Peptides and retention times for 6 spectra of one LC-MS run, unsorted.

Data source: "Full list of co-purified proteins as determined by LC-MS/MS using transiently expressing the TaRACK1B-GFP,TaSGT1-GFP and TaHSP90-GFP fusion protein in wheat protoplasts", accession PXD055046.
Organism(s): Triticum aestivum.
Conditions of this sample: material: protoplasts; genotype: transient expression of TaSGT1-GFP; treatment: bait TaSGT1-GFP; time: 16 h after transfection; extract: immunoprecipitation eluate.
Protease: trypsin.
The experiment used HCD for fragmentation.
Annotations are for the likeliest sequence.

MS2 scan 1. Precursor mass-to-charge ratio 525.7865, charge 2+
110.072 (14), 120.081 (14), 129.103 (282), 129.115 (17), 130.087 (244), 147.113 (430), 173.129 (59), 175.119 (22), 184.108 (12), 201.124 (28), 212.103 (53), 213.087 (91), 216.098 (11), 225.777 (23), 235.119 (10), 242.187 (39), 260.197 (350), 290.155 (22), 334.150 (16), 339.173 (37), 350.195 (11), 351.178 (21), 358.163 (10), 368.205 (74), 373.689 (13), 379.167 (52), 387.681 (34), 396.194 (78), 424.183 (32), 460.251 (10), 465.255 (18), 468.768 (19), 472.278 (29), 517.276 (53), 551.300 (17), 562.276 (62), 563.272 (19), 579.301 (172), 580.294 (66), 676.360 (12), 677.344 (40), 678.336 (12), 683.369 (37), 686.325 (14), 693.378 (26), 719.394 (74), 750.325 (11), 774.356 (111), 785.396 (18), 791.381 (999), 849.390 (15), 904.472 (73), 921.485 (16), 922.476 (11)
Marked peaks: y1 +K (147.11); y2 +I (260.20); y4 +PD (472.28); y6 +PN (683.37); y8^2 +PR (468.77); b2 +NP (212.10); b3 +R (368.21); b4 +P (465.26); b5 +N (579.30); b5^2 (290.16); b6 +P (676.36); b7 +D (791.38); b7^2 (396.19); b8 +I (904.47); y1-H2O (129.10); y1-NH3 (130.09); y2-H2O (242.19); y8-NH3^2 (460.25); b3-H2O (350.20); b3-NH3 (351.18); b5-NH3 (562.28); b7-NH3 (774.36); b7-NH3^2 (387.68); a2 (184.11); prec-NH3^2 (517.28); internal PD (213.09); internal PNPD (424.18); immonium R (129.12)
Top candidate: NPRPNPDIK 99%
Eluted at 11.7 min

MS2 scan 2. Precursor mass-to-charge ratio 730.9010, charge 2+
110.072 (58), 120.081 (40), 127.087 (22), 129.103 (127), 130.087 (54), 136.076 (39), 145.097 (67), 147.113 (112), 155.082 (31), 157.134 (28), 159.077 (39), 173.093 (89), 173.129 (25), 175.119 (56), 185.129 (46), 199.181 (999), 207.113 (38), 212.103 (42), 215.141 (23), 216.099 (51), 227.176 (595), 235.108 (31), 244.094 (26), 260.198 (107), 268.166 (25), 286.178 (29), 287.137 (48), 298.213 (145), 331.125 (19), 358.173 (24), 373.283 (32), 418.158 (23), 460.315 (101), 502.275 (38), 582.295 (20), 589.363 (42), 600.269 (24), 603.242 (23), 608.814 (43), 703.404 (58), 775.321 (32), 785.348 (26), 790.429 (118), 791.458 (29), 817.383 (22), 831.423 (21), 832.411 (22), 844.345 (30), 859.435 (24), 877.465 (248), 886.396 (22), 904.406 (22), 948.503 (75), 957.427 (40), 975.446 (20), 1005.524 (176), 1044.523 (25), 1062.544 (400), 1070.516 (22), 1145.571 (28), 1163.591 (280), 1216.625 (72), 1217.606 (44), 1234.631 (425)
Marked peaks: y1 +K (147.11); y2 +L (260.20); y3 +I (373.28); y4 +S (460.32); y5 +E (589.36); y6 +N (703.40); y7 +S (790.43); y8 +S (877.47); y9 +A (948.50); y10 +G (1005.52); y11 +G (1062.54); y12 +T (1163.59); y12^2 (582.30); y13 +A (1234.63); b2 +II (227.18); b3 +A (298.21); y1-H2O (129.10); y1-NH3 (130.09); y13-H2O (1216.63); y13-NH3 (1217.61); y13-H2O^2 (608.81); b12-H2O (1070.52); a2 (199.18); internal AT-CO (145.10); internal AT-H2O (155.08); internal IA-CO (157.13); internal TG (159.08); internal AT (173.09); internal IA (185.13); internal TGG (216.10); internal NE (244.09); internal IAT-H2O (268.17); internal IAT (286.18); internal ATGG (287.14); internal SNE (331.13); internal SSNE (418.16)
Top candidate: IIATGGASSNESILK 99%
Eluted at 32.1 min

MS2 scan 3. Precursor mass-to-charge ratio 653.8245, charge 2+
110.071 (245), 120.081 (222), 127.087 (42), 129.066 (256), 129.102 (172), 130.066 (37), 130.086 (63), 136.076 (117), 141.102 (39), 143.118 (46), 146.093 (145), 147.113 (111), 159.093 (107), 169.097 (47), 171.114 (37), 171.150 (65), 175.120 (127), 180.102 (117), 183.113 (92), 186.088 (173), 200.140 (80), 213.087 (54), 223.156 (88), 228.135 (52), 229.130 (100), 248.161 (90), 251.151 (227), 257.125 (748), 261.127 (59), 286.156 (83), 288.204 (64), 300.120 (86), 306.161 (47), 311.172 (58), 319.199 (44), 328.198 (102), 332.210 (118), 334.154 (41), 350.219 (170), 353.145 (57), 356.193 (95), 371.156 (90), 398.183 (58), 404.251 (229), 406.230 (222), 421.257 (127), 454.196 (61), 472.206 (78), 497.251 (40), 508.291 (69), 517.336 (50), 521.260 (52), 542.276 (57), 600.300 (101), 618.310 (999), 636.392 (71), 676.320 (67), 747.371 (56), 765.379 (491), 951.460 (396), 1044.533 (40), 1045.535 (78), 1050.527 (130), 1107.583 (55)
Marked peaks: y1 +K (147.11); y2 +T (248.16); y3 +A (319.20); y4 +S (406.23); y5 +D (521.26); y6 +P (618.31); y7 +F (765.38); y8 +W (951.46); y9 +V (1050.53); b2 +AG (129.07); b3 +Q (257.13); b4 +V (356.19); b5 +W (542.28); y1-H2O (129.10); y1-NH3 (130.09); y6-H2O (600.30); y7-H2O (747.37); a3 (229.13); a4 (328.20); internal GQ (186.09); internal QV-CO (200.14); internal PD (213.09); internal QV (228.14); internal VW (286.16); internal PDS (300.12); internal WF-CO (306.16); internal WF (334.15); internal PDSA (371.16); internal PDSAT (472.21); immonium F (120.08); immonium W (159.09)
Top candidate: AGQVWFPDSATK 99%
Eluted at 38.4 min

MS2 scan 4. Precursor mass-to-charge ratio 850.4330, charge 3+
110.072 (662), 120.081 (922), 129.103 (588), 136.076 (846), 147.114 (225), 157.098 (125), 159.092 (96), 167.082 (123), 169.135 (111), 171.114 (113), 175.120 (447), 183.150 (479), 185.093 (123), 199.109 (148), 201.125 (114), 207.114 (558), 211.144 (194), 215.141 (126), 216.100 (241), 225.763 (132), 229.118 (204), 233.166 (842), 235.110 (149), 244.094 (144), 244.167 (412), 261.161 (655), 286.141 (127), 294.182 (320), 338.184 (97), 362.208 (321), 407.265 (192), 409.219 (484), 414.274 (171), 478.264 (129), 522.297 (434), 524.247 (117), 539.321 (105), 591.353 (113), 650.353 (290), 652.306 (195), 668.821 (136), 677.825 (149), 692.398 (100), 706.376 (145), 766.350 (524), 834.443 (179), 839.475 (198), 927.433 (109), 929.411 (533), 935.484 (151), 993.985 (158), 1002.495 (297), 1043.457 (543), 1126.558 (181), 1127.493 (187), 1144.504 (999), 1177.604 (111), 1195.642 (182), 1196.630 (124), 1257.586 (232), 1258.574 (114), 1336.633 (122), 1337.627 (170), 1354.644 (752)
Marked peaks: y1 +R (175.12); y2 +Y (338.18); y3 +A (409.22); y4 +D (524.25); y5 +Q (652.31); y6 +N (766.35); y7 +Y (929.41); y8 +N (1043.46); y9 +T (1144.50); y10 +L (1257.59); y11 +P (1354.64); y11^2 (677.83); y17^2 (1002.50); b2 +FI (261.16); b3 +T (362.21); b8 (839.48); b11 +LDQ (1195.64); y11-H2O (1336.63); y11-NH3 (1337.63); y11-H2O^2 (668.82); y17-NH3^2 (993.99); a2 (233.17); internal PS-CO (157.10); internal PS-H2O (167.08); internal TP-CO (171.11); internal PL-CO (183.15); internal PS (185.09); internal TP (199.11); internal LD-CO (201.13); internal AY-CO (207.11); internal PL (211.14); internal IT (215.14); internal TN (216.10); internal LD (229.12); internal AY (235.11); internal DQ (244.09); internal TPS (286.14); internal PPV (294.18); internal PPVL (407.27); internal PSPPV (478.26); internal PPVLD (522.30); internal PSPPVL (591.35); internal PPVLDQ (650.35); immonium F (120.08); immonium Y (136.08)
Top candidate: FITPSPPVLDQPLTNYNQDAYR 90%
Eluted at 58.0 min

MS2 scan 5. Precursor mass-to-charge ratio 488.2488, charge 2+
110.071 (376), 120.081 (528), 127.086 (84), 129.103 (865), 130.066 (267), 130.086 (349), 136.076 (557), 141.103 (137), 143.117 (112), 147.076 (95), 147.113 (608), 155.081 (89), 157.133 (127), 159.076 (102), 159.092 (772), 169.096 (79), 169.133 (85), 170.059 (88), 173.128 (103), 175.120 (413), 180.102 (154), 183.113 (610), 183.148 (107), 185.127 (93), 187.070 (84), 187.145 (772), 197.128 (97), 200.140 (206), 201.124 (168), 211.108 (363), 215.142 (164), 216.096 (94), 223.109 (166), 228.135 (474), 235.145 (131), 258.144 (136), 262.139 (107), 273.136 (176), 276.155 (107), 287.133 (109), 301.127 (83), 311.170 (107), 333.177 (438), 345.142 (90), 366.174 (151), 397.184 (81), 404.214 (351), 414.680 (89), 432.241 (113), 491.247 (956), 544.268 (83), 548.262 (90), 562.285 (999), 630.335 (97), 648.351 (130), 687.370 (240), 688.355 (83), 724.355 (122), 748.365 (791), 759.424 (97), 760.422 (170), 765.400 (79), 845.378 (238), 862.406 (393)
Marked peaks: y1 +K (147.11); y2 +E (276.16); y3 +G (333.18); y4 +A (404.21); y5 +S (491.25); y6 +A (562.29); y7 +W (748.37); y8 +N (862.41); b2 +LN (228.14); y1-H2O (129.10); y1-NH3 (130.09); y2-H2O (258.14); y6-H2O (544.27); y6-NH3^2 (273.14); y7-NH3^2 (366.17); y8-NH3 (845.38); b2-NH3 (211.11); b3-NH3 (397.18); a2 (200.14); internal AS (159.08); internal GE (187.07); internal SAG (216.10); internal ASAG (287.13); internal SAGE (345.14); immonium W (159.09)
Top candidate: LNWASAGEK 99%
Eluted at 24.0 min

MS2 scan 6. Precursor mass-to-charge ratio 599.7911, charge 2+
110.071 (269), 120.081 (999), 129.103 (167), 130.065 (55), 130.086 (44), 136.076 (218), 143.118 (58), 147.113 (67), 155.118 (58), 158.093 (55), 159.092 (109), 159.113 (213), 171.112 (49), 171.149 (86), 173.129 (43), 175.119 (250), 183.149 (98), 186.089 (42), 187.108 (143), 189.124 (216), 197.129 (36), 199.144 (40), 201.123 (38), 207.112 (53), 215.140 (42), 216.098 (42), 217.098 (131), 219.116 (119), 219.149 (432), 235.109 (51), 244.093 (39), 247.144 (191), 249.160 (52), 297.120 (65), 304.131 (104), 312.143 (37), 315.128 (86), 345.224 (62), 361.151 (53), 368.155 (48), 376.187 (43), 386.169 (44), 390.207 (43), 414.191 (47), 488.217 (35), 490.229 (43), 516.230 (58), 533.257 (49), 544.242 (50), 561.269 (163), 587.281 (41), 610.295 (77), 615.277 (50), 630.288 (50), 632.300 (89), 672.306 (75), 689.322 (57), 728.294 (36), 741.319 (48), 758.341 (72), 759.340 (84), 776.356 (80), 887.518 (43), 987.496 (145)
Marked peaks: y2 +VA (189.12); b2 +FV (247.14); b3 +E (376.19); b4 +N (490.23); b5 +A (561.27); b6 +A (632.30); b7 +G (689.32); b8 +S (776.36); y2-H2O (171.11); b5-NH3 (544.24); b6-NH3 (615.28); b7-NH3 (672.31); b8-H2O (758.34); b8-NH3 (759.34); a2 (219.15); internal NA-CO (158.09); internal SV-CO (159.11); internal NA (186.09); internal SV (187.11); internal SF-CO (207.11); internal AGS (216.10); internal SF-H2O (217.10); internal SF (235.11); internal EN (244.09); internal ENA-H2O (297.12); internal ENA (315.13); internal ENAA (386.17); immonium F (120.08)
Top candidate: FVENAAGSFSVA 99%
Eluted at 48.5 min